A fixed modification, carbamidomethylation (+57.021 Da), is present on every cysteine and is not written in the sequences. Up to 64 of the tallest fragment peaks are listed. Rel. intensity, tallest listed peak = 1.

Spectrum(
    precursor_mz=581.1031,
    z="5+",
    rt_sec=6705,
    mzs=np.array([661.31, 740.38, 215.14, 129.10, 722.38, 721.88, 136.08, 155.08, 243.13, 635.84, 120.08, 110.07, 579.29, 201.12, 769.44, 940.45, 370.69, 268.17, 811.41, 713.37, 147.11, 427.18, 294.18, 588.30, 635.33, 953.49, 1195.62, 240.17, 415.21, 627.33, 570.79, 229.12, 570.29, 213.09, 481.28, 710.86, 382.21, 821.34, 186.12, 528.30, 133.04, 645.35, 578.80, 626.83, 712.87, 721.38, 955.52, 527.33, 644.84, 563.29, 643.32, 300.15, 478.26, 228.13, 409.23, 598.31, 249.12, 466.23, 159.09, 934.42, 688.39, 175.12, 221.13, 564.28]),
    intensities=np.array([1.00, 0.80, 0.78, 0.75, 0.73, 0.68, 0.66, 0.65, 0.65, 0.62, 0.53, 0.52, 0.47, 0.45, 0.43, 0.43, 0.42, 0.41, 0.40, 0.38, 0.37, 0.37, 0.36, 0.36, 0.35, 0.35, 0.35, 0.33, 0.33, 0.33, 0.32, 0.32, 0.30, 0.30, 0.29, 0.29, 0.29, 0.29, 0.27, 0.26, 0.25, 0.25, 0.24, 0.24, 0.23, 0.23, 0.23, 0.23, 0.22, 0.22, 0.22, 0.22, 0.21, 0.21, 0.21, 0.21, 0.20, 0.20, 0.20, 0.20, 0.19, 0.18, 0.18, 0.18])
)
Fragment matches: y1 = 147.11; y6 = 661.31; y7 = 821.34; y8 = 934.42; b2 = 228.13; b15^2+ = 721.38; y1-H2O = 129.10; b12-H2O^2+ = 578.80; b12-NH3^2+ = 579.29; b13-H2O^2+ = 635.33; b13-NH3^2+ = 635.84; b15-NH3^2+ = 712.87; internal IPG = 268.17; internal ALD = 300.15; H immonium = 110.07; C(cam) immonium = 133.04; b15-NH3^2+ 13C = 713.37; b15^2+ 13C = 721.88; b15^2+ 13C2 = 722.38
Putative IDs: {"QVASHVGLHSASIPGILALDLCPSDTNK as its M+1 isotope": "55%", "Q[Deamidated]VASHVGLHSASIPGILALDLCPSDTNK": "5%"}
Deamidation and a 13C precursor both add about 1 Da.

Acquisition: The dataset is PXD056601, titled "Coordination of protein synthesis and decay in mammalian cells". Material from Mus musculus was analysed. Proteins were digested with trypsin. Setup: Orbitrap Exploris 480, HCD.